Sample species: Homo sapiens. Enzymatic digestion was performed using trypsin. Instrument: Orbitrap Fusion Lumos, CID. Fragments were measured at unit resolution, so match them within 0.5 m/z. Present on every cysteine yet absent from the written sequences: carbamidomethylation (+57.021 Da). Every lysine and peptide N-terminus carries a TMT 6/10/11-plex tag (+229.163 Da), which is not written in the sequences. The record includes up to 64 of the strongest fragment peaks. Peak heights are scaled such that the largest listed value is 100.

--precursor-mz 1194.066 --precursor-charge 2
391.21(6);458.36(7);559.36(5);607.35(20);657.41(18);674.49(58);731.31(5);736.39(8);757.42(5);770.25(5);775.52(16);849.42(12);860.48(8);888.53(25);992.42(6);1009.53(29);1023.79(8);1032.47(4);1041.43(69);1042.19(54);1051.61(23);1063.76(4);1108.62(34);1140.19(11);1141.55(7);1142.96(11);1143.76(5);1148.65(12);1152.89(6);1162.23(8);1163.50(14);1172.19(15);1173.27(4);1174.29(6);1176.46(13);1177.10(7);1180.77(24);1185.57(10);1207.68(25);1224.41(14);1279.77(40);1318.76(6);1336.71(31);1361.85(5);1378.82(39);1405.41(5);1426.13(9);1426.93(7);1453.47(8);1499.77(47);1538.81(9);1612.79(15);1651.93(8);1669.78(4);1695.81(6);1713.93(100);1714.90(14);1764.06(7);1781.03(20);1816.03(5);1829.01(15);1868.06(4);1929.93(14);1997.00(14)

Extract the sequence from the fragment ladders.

Neutral precursor mass: 2386.117 Da, from m/z 1194.066 at charge 2+.

Reading the y ions from the C-terminus, with water plus a proton (19.018) as the start:
y? 391.21: +372.19 = possibly W + W
y? 607.35: +216.14 = a gap (could be D + T, or E + S, in either order)
y? 736.39: +129.04 = E
y? 849.42: +113.03 = L/I
y? 1009.53: +160.11 = C(+57.02)
y? 1108.62: +99.09 = V
y? 1207.68: +99.06 = V
y? 1336.71: +129.03 = E
y? 1499.77: +163.06 = Y
y? 1612.79: +113.02 = L/I
y? 1713.93: +101.14 = T
y? 1829.01: +115.08 = D
y? 1929.93: +100.92 = T
The gap from the last y ion to the whole peptide (MH+) is 457.19, which corresponds to a gap (could be D + L/I, or E + V, or M + P, or N + N, after taking off the terminal +229.16, in either order)

Reading from the N-terminal end, the b series starts at a proton (1.007):
b2 458.36: +457.35 = a gap (could be D + L/I, or E + V, or M + P, or N + N, after taking off the terminal +229.16, in either order)
b3 559.36: +101.00 = T
b4 674.49: +115.13 = D
b5 775.52: +101.03 = T
b6 888.53: +113.01 = L/I
b7 1051.61: +163.08 = Y
b8 1180.77: +129.16 = E
b9 1279.77: +99.00 = V
b10 1378.82: +99.05 = V
b11 1538.81: +159.99 = C(+57.02)
b12 1651.93: +113.12 = L/I
b13 1781.03: +129.10 = E
b14 1868.06: +87.03 = S
b15 1997.00: +128.94 = E
From the last b ion up to MH+ less water: 372.11 = possibly W + W

So far the sequence reads {457.35}TDTLYEVVCLESE{372.19}, with masses in place of the unread parts. Each L may be isoleucine.

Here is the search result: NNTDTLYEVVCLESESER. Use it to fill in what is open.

457.35 = [TMT6plex]-NN (calculated 457.249)
372.19 = SER (calculated 372.176)
Peptide mass: 2386.116 Da (calculated).

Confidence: 99%
Ions assigned:
mz,ion
391.21,y3
458.36,b2
559.36,b3
607.35,y5
657.41,b4-NH3
674.49,b4
736.39,y6
757.42,b5-H2O
775.52,b5
849.42,y7
860.48,a6
888.53,b6
992.42,y8-NH3
1009.53,y8
1023.79,a7
1051.61,b7
1108.62,y9
1180.77,b8
1207.68,y10
1279.77,b9
1318.76,y11-H2O
1336.71,y11
1361.85,b10-NH3
1378.82,b10
1499.77,y12
1538.81,b11
1612.79,y13
1651.93,b12
1695.81,y14-H2O
1713.93,y14
1714.90,y14 iso1
1764.06,b13-NH3
1781.03,b13
1829.01,y15
1868.06,b14
1929.93,y16
1997.00,b15